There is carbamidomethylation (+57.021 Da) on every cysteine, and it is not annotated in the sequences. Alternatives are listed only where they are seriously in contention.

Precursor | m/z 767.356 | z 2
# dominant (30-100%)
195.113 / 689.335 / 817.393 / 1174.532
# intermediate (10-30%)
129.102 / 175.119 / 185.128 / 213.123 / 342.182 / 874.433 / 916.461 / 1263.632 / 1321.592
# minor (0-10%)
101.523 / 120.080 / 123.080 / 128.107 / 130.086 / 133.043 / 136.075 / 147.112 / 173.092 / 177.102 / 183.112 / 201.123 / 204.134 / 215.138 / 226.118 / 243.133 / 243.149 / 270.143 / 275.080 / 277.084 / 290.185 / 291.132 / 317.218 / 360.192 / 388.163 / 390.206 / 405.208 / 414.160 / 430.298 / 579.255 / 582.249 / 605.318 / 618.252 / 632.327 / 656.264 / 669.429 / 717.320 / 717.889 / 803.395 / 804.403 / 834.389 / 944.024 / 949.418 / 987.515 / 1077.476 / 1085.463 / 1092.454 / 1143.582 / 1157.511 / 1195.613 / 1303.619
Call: TECNLVQPGSSWR
Confidence: 0.99
Formula: C64H100N20O22S
Calculated mass: 1532.7042 Da
Share of listed intensity explained: 23%
Bond coverage: 6 of 12
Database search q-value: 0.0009
Measured neutral mass: 1532.697 Da
Order taken from the database: T1-E2, N4-L5, P8-W12
Peak annotations: 133.043 imm C(cam), 175.119 y1, 388.163 internal CNL, 618.252 b5, 689.335 y6, 717.320 b6, 817.393 y7, 916.461 y8, 1143.582 y10, 1303.619 y11

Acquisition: The sample is from Nicotiana benthamiana. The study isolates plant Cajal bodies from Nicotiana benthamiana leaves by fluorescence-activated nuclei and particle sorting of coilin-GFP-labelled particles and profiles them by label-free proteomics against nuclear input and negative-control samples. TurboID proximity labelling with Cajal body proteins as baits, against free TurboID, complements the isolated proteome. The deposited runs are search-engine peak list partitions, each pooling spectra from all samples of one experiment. Recorded for this sample: material: leaf nuclear fractions and isolated Cajal bodies; extract: fluorescence-activated sorted nuclei and particles, crosslink reversed; method: label-free, Orbitrap Exploris 480, top20 HCD; pooled peak list. Proteins were proteolysed with trypsin. These are deconvoluted peaks, so an ion of higher charge, the precursor included, can appear at its 1+ m/z.